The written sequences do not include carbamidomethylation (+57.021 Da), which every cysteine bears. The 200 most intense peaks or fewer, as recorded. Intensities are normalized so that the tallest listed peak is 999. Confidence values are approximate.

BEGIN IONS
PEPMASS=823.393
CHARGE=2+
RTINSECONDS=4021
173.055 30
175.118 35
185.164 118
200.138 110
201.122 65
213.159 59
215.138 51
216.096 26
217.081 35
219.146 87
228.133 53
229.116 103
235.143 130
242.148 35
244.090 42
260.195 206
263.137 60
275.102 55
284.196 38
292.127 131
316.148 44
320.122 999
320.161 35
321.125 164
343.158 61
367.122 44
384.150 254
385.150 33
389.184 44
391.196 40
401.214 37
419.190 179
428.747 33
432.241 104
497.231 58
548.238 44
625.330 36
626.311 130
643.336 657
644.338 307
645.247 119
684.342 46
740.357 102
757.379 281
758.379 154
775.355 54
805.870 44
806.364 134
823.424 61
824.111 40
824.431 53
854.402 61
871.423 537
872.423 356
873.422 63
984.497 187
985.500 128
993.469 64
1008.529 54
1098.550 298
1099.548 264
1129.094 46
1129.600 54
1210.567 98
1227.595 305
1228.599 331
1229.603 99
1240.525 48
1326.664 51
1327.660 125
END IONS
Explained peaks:
- 260.195: y2 +IK
- 432.241: y4 +GD
- 643.336: y6 +PN
- 757.379: y7 +N
- 871.423: y8 +N
- 984.497: y9 +I
- 1098.550: y10 +N
- 1227.595: y11 +E
- 1326.664: y12 +V
- 173.055: b2 +DG
- 320.122: b3 +F
- 419.190: b4 +V
- 548.238: b5 +E
- 775.355: b7 +NI
- 625.330: y6-H2O
- 626.311: y6-NH3
- 740.357: y7-NH3
- 854.402: y8-NH3
- 1210.567: y11-NH3
- 645.247: b6-NH3
- 292.127: a3
- 391.196: a4
- 200.138: int NI-CO
- 201.122: int VE-CO
- 216.096: int EN-CO
- 228.133: int NI
- 229.116: int VE
- 244.090: int EN
- 343.158: int VEN
- 384.150: int PNGD
- 497.231: int PNGDI
- 321.125: b3 M+1
- 385.150: int PNGD M+1
- 644.338: y6 M+1
- 758.379: y7 M+1
- 872.423: y8 M+1
- 873.422: y8 M+2
- 985.500: y9 M+1
- 1099.548: y10 M+1
- 1228.599: y11 M+1
- 1229.603: y11 M+2
Likeliest peptide: DGFVENINNPNGDIK
Posterior probability: 99%
Next best: none
Elemental formula: C70H108N20O26; Bond coverage: 10 of 14; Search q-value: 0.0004

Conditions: Protease for the digest: trypsin. Mass spectrometer used: Q Exactive.